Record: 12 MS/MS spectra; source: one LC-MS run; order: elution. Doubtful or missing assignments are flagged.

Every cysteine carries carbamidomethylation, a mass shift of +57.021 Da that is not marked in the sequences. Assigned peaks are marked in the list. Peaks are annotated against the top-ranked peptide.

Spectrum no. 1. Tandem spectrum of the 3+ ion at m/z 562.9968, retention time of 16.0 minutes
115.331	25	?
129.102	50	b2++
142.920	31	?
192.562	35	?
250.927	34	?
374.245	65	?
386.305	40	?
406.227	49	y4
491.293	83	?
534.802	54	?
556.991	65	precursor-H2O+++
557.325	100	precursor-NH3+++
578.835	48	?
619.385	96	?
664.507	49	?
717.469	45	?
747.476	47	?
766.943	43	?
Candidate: KKAQKSTLAIDPATSK
Confidence: 0.60

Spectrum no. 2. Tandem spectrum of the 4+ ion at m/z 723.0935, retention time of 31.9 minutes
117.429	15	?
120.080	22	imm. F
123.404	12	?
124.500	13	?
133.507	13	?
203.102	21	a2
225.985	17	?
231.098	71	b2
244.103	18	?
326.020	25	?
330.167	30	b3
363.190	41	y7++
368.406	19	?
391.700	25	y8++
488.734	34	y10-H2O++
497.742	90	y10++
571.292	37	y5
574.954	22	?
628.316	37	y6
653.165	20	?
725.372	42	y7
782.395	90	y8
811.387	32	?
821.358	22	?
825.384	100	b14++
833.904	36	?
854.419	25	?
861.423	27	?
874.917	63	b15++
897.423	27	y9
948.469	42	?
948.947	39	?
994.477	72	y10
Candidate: TEVVCKQCEAHLGHVFPDGPGPNGQR
Confidence: 0.90
Calculated monoisotopic mass: 2888.3446 Da; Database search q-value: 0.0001; From protein: Methionine-R-sulfoxide reductase B2, mitochondrial (MSRB2, Q9Y3D2); Residues: 142-167; Order taken from the database: T1-E2, V4-H14, P22-R26

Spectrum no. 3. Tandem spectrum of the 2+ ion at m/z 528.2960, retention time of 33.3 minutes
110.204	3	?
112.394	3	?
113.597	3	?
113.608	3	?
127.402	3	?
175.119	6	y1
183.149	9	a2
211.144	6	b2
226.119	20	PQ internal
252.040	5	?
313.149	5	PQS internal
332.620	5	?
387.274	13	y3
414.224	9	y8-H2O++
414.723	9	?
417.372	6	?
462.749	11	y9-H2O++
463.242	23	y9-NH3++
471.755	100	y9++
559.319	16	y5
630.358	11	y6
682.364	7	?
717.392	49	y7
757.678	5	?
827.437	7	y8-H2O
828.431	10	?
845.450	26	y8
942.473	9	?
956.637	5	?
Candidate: LPQSAGDLVR
Confidence: 0.99
Calculated monoisotopic mass: 1054.5771 Da; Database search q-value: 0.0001; From protein: Protein N-terminal asparagine amidohydrolase (NTAN1, Q96AB6); Residues: 12-21; Order taken from the database: G6-D7, L8-V9

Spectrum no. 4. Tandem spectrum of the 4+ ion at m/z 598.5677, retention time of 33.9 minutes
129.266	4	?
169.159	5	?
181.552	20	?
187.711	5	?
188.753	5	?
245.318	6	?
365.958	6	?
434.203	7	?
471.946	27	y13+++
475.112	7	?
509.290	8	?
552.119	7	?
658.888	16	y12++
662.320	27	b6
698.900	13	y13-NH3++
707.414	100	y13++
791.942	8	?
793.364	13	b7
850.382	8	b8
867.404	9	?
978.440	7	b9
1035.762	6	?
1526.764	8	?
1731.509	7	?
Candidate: KSMSLDMGQPSQANTKKLLGTR
Confidence: 0.90
Calculated monoisotopic mass: 2390.2410 Da; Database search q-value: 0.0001; From protein: Neurofibromin (NF1, P21359); Residues: 2520-2541; Order taken from the database: K1-D6, S11-R22

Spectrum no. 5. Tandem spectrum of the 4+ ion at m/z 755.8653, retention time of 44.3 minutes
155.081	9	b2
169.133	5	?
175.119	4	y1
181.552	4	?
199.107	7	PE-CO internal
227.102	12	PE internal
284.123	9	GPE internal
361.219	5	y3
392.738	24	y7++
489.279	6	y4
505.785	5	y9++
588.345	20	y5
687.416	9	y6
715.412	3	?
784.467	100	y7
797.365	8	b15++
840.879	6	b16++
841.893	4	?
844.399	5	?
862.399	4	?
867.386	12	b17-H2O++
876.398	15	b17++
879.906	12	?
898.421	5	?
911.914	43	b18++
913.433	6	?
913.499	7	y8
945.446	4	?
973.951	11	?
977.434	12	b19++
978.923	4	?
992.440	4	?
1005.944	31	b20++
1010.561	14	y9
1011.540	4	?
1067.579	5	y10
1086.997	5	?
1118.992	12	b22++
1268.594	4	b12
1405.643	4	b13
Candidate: GPVPRM[Oxidation]DGLEEAHGMSAAMGPEPVVQSVR
Confidence: 0.95
Calculated monoisotopic mass: 3019.4314 Da; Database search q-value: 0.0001; From protein: Inter-alpha-trypsin inhibitor heavy chain H5 (ITIH5, Q86UX2); Residues: 625-653; Order taken from the database: G1-P2, V3-A12, G14-M15, S27-V28

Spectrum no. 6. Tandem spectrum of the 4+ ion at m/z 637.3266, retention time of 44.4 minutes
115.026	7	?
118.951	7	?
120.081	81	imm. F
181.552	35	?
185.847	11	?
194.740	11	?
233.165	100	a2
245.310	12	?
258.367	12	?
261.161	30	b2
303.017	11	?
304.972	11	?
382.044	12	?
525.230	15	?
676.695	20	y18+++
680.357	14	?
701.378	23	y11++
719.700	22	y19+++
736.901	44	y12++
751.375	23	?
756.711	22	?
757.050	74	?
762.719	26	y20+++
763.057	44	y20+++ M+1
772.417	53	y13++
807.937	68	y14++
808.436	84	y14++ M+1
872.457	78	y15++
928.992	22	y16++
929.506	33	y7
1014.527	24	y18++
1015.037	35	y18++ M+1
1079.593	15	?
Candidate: FLEEGNLEAAASEKQRVEELQR
Confidence: 0.90
Calculated monoisotopic mass: 2545.2772 Da; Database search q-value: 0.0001; From protein: Oxysterol-binding protein-related protein 6 (OSBPL6, Q9BZF3); Residues: 859-880; Order taken from the database: F1-L2, G5-N6, S12-Q15, R16-R22

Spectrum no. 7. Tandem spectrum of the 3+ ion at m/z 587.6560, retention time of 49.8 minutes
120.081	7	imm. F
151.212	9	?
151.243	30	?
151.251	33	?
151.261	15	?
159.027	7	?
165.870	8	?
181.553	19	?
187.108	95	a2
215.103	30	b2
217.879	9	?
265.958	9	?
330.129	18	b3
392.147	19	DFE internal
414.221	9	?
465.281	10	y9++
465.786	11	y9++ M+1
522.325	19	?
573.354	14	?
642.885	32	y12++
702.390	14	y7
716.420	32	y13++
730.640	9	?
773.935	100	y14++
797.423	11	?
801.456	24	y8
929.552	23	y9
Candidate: DVDFELIKVEGKVGGR
Confidence: 0.90
Calculated monoisotopic mass: 1759.9468 Da; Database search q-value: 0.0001; From protein: T-complex protein 1 subunit epsilon (CCT5, P48643); Residues: 203-218; Order taken from the database: D1-V2, E5-I7, E10-R16

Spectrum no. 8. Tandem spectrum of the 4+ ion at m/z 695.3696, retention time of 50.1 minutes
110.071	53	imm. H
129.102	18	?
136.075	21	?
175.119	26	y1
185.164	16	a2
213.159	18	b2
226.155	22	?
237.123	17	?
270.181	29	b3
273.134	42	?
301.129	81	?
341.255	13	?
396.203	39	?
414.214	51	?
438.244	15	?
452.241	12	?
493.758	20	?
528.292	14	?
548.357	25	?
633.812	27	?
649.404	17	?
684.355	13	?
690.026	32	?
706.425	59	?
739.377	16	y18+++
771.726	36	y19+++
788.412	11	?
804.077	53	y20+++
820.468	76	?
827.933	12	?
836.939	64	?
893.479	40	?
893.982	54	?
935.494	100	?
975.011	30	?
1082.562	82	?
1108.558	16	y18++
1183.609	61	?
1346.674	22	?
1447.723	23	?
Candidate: VLGVPPPQIFWKKENESLTHSTDR
Confidence: 0.90
Calculated monoisotopic mass: 2777.4501 Da; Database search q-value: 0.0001; From protein: Palladin (PALLD, Q8WX93); Residues: 1257-1280; Order taken from the database: V1-L2, P7-D23

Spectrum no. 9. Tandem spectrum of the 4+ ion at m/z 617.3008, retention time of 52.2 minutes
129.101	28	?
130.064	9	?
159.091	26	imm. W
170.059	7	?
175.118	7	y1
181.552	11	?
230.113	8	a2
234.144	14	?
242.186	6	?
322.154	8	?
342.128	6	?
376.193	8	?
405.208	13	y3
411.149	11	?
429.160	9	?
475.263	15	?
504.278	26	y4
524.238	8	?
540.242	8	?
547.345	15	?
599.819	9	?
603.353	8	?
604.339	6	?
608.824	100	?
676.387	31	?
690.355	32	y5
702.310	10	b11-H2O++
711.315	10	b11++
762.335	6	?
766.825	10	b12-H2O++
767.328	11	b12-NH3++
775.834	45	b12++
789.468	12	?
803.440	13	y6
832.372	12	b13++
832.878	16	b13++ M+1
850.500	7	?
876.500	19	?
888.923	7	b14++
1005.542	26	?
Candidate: EQHQFHRDVEDEILWVTER
Confidence: 0.90
Calculated monoisotopic mass: 2465.1724 Da; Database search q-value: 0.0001; From protein: Spectrin beta chain, non-erythrocytic 2 (SPTBN2, O15020); Residues: 1489-1507; Order taken from the database: E1-D11, T17-E18

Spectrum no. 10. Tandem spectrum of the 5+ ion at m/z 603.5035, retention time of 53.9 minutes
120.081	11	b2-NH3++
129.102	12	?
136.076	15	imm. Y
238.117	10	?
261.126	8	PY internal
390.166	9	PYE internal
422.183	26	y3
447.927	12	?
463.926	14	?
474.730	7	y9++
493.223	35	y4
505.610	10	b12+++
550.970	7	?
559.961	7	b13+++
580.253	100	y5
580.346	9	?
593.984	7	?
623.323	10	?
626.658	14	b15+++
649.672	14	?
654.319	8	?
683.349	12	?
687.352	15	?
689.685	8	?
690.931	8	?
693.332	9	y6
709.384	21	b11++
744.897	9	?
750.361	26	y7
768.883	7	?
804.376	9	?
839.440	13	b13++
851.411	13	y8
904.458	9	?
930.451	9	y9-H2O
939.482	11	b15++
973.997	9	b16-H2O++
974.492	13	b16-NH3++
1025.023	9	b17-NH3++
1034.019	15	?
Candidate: RVERDILKEMFPYEASTPTGISASCR
Confidence: 0.90
Calculated monoisotopic mass: 3012.4797 Da; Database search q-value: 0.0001; From protein: Lamina-associated polypeptide 2, isoforms beta/gamma (TMPO, P42167); Residues: 339-364; Order taken from the database: R1-F11, E14-A15, S16-T17, S24-R26

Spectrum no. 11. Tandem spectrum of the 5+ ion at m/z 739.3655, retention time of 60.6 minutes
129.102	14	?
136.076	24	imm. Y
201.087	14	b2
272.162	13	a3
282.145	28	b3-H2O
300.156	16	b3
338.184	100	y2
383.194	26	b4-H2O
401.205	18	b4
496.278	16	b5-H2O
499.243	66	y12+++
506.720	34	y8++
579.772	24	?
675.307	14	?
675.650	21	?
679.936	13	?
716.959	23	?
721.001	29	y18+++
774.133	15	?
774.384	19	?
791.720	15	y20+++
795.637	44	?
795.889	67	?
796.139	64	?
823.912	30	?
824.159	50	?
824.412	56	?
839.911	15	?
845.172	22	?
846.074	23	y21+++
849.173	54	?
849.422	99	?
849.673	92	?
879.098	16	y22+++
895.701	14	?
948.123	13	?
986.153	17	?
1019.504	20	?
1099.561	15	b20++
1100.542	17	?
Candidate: [Acetyl]-ASVTLSEAEKVYIVHGVQEDLRVDGRGCEDYR
Confidence: 0.90
Calculated monoisotopic mass: 3691.7900 Da; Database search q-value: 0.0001; From protein: Exosome complex component RRP42 (EXOSC7, Q15024); Residues: 2-33; Order taken from the database: A1-S2, L5-K10, I13-V14, H15-D20, L21-D24, G25-D30, Y31-R32

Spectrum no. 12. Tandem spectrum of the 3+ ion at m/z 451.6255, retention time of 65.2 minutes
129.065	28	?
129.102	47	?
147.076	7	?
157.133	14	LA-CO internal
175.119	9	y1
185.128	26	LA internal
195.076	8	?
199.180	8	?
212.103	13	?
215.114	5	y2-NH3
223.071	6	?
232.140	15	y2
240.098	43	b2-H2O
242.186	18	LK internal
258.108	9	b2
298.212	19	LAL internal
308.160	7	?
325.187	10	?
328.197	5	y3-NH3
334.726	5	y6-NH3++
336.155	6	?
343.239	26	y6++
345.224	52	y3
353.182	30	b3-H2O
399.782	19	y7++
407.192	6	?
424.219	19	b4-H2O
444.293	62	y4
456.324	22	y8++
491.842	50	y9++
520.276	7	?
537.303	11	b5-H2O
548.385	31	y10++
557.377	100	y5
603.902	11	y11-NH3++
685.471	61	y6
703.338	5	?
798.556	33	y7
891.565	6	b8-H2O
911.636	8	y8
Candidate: EQLALLKLVLGR
Confidence: 0.99
Calculated monoisotopic mass: 1351.8551 Da; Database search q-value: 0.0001; From protein: Probable ATP-dependent RNA helicase DHX34 (DHX34, Q14147); Residues: 795-806; Order taken from the database: E1-Q2

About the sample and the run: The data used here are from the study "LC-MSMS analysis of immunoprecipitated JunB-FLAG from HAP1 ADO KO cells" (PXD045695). Sample: Homo sapiens. Enzymatic digestion was performed using trypsin. Data were collected with HCD fragmentation on Orbitrap Eclipse.